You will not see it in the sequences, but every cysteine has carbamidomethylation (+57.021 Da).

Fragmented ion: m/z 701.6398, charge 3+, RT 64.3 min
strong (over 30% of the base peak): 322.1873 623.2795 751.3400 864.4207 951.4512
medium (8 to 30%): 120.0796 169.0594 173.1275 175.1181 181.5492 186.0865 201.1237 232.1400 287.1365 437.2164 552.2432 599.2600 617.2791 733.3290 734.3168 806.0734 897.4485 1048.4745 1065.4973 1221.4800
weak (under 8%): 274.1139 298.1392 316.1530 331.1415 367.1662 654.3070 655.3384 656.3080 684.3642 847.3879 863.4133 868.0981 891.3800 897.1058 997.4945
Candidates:
* QTCGLCGNFNSIQADDFR (prob. 0.98)
Mods: only the fixed ones | Chemical formula: C86H131N27O31S2 | Calculated monoisotopic mass: 2101.8946 Da | Intensity explained: 71% | Backbone bonds with an ion: 9 of 17 | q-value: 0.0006 | Order not shown by the fragments: Q1-F9
Matched peaks: 175.1181 y1 +R, 322.1873 y2 +F, 437.2164 y3 +D, 552.2432 y4 +D, 623.2795 y5 +A, 751.3400 y6 +Q, 864.4207 y7 +I, 951.4512 y8 +S, 1065.4973 y9 +N, 733.3290 y6-H2O, 734.3168 y6-NH3, 367.1662 y6-H2O 2+, 847.3879 y7-NH3, 1048.4745 y9-NH3, 1221.4800 b11-H2O, 173.1275 int. SI-CO, 201.1237 int. SI, 331.1415 int. CGL, 120.0796 imm F

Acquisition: The sample was obtained from Homo sapiens. Protease used: trypsin. Data were collected with HCD fragmentation on Orbitrap Eclipse.